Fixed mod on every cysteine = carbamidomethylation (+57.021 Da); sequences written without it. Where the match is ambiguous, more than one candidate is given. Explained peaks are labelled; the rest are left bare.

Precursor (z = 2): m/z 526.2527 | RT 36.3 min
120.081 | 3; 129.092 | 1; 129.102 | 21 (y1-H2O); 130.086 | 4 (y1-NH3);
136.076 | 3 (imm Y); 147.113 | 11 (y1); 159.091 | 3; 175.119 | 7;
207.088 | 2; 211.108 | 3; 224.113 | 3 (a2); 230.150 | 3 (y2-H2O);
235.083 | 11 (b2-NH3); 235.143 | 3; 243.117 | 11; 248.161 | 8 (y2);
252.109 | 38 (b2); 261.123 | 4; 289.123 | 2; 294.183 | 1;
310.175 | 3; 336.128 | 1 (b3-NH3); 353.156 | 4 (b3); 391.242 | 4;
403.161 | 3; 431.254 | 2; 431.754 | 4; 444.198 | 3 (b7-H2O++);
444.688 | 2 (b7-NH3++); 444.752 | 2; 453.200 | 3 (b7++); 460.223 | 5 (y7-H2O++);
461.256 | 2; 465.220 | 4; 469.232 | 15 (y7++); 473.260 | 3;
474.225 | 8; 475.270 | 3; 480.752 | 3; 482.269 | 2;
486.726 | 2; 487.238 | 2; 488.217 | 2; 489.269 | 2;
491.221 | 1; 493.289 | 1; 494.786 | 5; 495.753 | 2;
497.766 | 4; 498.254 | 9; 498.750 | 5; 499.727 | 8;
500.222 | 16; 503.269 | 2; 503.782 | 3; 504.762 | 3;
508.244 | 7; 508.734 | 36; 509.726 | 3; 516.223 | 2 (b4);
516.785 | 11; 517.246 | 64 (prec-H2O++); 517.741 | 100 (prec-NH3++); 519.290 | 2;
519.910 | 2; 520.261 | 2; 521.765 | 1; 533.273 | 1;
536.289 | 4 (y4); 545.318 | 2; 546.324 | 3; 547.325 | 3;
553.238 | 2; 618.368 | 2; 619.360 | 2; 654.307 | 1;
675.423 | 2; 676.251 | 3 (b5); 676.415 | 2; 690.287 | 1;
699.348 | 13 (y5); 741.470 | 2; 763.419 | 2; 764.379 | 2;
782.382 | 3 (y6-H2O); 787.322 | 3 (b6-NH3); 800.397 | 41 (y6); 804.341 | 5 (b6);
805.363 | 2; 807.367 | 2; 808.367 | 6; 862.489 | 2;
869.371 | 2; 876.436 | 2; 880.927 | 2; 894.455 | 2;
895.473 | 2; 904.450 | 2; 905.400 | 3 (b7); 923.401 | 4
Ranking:
* NHTYCKTK (99%)
Theoretical neutral mass: 1050.4917 Da; Order not fixed by the main ion series: none

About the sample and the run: Experimental condition: run type: standard. Ions fragmented via HCD. The sample consists of synthetic peptides.